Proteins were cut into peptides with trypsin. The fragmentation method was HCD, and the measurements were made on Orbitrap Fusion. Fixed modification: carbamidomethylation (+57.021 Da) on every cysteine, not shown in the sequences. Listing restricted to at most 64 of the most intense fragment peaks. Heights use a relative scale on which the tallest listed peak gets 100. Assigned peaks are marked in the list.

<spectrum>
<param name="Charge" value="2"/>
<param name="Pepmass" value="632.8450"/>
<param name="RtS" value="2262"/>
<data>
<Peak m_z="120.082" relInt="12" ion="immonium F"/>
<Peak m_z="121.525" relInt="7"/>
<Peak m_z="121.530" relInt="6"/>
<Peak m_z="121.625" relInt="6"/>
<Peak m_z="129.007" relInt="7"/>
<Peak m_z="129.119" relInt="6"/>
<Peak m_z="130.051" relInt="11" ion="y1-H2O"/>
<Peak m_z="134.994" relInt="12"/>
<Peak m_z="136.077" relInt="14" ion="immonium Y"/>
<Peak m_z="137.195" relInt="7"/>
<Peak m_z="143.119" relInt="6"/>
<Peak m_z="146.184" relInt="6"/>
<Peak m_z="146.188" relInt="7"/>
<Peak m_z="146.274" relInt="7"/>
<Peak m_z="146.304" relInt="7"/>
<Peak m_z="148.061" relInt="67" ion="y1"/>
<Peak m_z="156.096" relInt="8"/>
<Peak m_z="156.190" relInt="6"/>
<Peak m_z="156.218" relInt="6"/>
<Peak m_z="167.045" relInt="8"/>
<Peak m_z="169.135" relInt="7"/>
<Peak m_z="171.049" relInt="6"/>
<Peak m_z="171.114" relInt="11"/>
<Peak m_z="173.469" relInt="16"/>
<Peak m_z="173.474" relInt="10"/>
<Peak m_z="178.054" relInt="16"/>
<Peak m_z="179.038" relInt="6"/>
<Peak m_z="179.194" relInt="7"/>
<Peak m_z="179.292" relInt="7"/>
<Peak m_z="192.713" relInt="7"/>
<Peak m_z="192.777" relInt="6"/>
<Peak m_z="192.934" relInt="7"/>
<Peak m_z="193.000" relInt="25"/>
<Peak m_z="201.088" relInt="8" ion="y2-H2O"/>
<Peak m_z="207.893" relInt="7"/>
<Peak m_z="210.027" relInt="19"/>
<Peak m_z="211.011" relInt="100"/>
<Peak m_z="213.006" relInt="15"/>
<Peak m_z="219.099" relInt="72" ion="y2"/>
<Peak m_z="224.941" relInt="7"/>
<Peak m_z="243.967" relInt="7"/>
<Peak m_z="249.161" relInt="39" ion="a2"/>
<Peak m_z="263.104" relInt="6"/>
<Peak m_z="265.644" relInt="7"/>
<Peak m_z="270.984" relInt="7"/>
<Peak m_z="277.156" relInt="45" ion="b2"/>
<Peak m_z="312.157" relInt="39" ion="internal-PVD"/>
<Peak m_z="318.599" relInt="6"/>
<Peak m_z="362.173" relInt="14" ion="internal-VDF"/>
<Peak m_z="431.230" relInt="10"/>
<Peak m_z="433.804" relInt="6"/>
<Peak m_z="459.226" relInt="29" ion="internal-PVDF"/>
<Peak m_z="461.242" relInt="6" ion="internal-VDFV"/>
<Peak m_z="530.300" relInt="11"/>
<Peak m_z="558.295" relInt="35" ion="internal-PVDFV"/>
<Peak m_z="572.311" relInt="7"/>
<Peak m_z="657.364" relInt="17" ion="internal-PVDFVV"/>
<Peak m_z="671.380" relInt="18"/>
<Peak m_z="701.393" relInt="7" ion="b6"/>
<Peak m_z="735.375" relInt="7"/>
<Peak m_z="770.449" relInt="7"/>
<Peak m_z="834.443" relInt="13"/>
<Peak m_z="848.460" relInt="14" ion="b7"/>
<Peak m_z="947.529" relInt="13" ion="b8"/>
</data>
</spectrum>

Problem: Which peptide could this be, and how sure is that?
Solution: LYLPVDFVVAE
How sure: 99%
Lower-ranked matches: none found